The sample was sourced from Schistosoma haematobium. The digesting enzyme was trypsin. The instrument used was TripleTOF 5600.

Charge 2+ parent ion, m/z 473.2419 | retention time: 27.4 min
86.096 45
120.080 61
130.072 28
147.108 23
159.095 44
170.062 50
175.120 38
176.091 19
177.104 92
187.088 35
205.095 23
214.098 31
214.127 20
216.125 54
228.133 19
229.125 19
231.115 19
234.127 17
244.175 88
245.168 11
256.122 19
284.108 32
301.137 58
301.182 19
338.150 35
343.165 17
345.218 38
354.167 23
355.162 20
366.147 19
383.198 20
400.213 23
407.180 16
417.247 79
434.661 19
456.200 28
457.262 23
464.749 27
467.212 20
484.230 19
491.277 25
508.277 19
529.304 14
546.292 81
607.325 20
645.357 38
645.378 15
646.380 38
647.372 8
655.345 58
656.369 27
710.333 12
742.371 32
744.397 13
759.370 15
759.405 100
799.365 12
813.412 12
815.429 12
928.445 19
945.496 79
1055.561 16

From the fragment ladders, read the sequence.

The precursor sits at m/z 473.2419 with charge 2+, so the neutral mass is 944.469 Da.

y-ion series, C-terminus onward, starting at 19.018 (water plus a proton):
y1 175.120: +156.102 = R
y3 417.247: +242.127 = maybe E + L/I, or K + N; order not shown
y4 546.292: +129.045 = E
y5 645.357: +99.065 = V
y6 759.405: +114.048 = N
Intact peptide (MH+) less the final y ion: 186.07 = W

Partial sequence: WNVE[242.127 Da]R.

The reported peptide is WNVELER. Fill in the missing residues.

242.127 Da is LE, whose residues add up to 242.127.
Calculated mass 944.472 Da; observed 944.469 Da.

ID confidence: almost certain
Ions assigned:
y6+: 759.41
y4+: 546.29
y3+: 417.25
parent+: 945.50
b2+: 301.14
immonium L/I: 86.10
immonium W: 159.10
y1+: 175.12
y5+: 645.36
b2-NH3+: 284.11
y6-NH3+: 742.37
NVE internal: 343.17